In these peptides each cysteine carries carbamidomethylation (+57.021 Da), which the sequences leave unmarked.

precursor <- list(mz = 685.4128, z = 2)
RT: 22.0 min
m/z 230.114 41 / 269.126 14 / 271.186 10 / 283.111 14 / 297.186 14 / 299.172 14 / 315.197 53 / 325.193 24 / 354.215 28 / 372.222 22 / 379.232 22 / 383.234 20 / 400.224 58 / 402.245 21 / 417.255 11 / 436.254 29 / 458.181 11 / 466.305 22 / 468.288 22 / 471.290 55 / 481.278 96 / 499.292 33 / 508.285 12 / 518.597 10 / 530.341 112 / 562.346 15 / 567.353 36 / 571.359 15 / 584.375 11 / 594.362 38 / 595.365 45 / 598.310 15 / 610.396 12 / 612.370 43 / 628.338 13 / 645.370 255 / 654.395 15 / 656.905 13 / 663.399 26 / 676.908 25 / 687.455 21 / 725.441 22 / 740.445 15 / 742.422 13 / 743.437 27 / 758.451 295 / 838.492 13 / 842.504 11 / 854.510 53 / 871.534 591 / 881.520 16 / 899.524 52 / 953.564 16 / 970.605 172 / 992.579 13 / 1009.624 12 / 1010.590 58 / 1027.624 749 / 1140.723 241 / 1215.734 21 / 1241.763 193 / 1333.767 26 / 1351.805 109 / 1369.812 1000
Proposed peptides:
- GATIGVLLDLNRK: very strong
Calculated monoisotopic mass: 1368.8089 Da | Error: +1.6 ppm | Observed mass: 1368.811 Da | Order taken from the database: N11-K13
Fragment ions:
417.26 y3
530.34 y4
645.37 y5
758.45 y6
871.53 y7
970.61 y8
1027.62 y9
1140.72 y10
1241.76 y11
656.91 y12^2
230.11 b3
400.22 b5
499.29 b6
612.37 b7
953.56 b10
628.34 y5-NH3
740.45 y6-H2O
854.51 y7-NH3
1009.62 y9-H2O
1010.59 y9-NH3
562.35 y10-NH3^2
325.19 b4-H2O
481.28 b6-H2O
594.36 b7-H2O
372.22 a5
471.29 a6
584.38 a7
676.91 prec-NH3^2
1369.81 prec

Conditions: In terms of species, the sample is from Mus musculus. Sample conditions: extract: BONCAT-labelled protein enrichment (DBCO beads). Proteolysis: trypsin. The experiment used timsTOF Pro as its mass spectrometer.